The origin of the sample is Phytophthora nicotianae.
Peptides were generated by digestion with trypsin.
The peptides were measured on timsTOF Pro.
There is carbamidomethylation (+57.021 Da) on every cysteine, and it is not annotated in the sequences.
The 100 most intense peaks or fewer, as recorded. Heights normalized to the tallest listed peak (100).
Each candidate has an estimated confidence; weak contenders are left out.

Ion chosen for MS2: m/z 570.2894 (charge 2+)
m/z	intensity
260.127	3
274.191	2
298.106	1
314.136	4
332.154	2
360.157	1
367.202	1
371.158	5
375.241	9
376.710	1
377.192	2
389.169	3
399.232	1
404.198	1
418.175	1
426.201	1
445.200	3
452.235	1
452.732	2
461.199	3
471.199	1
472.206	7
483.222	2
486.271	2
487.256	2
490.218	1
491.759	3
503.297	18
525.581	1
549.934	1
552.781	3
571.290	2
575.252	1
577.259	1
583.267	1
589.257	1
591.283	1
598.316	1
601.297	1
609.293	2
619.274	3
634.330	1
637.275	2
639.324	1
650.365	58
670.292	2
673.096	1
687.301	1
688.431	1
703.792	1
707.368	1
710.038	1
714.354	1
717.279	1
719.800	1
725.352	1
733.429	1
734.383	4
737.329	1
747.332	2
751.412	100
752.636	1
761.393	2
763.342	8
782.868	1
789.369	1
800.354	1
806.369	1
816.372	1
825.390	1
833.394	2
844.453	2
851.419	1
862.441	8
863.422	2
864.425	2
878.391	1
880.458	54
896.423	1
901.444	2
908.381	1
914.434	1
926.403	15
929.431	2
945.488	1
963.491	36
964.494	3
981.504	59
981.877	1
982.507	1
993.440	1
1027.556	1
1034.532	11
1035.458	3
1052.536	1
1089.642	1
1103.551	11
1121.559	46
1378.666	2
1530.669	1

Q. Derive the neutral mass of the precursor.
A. 1138.564 Da, the result of (m/z minus 1.00728) times 2.

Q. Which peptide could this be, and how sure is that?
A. SATETFQSLR, probability 0.99

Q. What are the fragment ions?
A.
| m/z | ion |
|---|---|
| 260.127 | b_3 |
| 367.202 | y_6-H2O++ |
| 371.158 | b_4-H2O |
| 375.241 | y_3 |
| 389.169 | b_4 |
| 472.206 | b_5-H2O |
| 486.271 | y_4-NH3 |
| 490.218 | b_5 |
| 503.297 | y_4 |
| 619.274 | b_6-H2O |
| 650.365 | y_5 |
| 734.383 | y_6-NH3 |
| 747.332 | b_7-H2O |
| 751.412 | y_6 |
| 862.441 | y_7-H2O |
| 863.422 | y_7-NH3 |
| 864.425 | y_7-NH3 13C |
| 880.458 | y_7 |
| 963.491 | y_8-H2O |
| 964.494 | y_8-H2O 13C |
| 981.504 | y_8 |
| 982.507 | y_8 13C |
| 1034.532 | y_9-H2O |
| 1052.536 | y_9 |

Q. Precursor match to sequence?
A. With a calculated m/z of 570.2882, the error comes to +2.1 ppm.